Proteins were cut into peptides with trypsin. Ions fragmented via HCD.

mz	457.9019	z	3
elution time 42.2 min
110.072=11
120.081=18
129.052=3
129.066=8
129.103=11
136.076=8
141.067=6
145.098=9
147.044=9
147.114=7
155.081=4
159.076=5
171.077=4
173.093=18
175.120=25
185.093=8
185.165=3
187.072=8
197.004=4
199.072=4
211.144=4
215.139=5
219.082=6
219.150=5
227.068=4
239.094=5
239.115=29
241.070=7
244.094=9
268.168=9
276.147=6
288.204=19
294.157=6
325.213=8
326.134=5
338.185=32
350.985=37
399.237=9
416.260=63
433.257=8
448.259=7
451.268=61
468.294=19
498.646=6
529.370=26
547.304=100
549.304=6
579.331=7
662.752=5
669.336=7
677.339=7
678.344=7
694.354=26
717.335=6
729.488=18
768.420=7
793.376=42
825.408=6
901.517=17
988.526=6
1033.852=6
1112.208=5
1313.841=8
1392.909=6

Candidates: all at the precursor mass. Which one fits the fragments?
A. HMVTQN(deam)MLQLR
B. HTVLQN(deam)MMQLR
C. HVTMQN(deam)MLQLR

The answer is B, HTVLQN(deam)MMQLR. Matching b and y ions: 3 for A, 12 for B and 4 for C.

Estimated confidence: high, 99%
Peaks accounted for: 110.072 -> imm H; 175.120 -> y1; 239.115 -> b2; 244.094 -> internal-QN(deam); 288.204 -> y2; 338.185 -> b3; 399.237 -> y3-NH3; 416.260 -> y3; 433.257 -> b4-H2O; 451.268 -> b4; 547.304 -> y4; 579.331 -> b5; 677.339 -> b6-NH3; 678.344 -> y5; 694.354 -> b6; 793.376 -> y6; 825.408 -> b7